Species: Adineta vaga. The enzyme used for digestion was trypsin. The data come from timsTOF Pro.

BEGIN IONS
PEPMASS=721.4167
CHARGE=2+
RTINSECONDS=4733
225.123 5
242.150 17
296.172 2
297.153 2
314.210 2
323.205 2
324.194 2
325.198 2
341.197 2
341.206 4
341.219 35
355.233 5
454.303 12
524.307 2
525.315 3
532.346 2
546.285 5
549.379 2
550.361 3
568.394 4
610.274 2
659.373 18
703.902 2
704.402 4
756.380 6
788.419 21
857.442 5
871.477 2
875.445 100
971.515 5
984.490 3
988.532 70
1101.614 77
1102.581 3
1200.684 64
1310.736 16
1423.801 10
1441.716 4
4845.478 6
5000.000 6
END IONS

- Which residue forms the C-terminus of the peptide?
  R, that is, arginine.

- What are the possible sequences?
  1. IQVLLSEIEELR (prob. 99%)

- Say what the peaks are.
  225.123 -> b2-NH3; 242.150 -> b2; 314.210 -> int. LLS; 323.205 -> b3-H2O; 324.194 -> b3-NH3; 341.219 -> b3; 454.303 -> b4; 546.285 -> y4; 549.379 -> b5-H2O; 550.361 -> b5-NH3; 659.373 -> y5; 788.419 -> y6; 857.442 -> y7-H2O; 875.445 -> y7; 988.532 -> y8; 1101.614 -> y9; 1200.684 -> y10; 1310.736 -> y11-H2O